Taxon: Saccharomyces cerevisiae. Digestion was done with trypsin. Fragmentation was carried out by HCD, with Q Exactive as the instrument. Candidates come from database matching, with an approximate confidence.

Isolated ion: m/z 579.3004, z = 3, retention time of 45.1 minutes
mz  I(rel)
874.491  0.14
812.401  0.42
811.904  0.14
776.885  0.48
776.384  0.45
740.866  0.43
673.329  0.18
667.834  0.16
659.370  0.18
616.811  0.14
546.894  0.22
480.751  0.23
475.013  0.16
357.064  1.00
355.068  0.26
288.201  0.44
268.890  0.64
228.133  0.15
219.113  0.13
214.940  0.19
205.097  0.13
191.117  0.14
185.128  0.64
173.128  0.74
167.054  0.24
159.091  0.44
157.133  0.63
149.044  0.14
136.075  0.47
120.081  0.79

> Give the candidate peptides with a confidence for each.
IAAFTNDESKLEELR
Estimated confidence: 0.99

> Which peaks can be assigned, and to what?
y2 (288.201) | y5 (659.370) | y7 (874.491) | y10²⁺ (616.811) | y12²⁺ (740.866) | y13²⁺ (776.384) | y14²⁺ (811.904) | b2 (185.128) | a2 (157.133) | imm F (120.081) | y13²⁺ isotope (776.885)

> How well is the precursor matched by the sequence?
The calculated m/z is 579.3002, so the error is +0.3 ppm.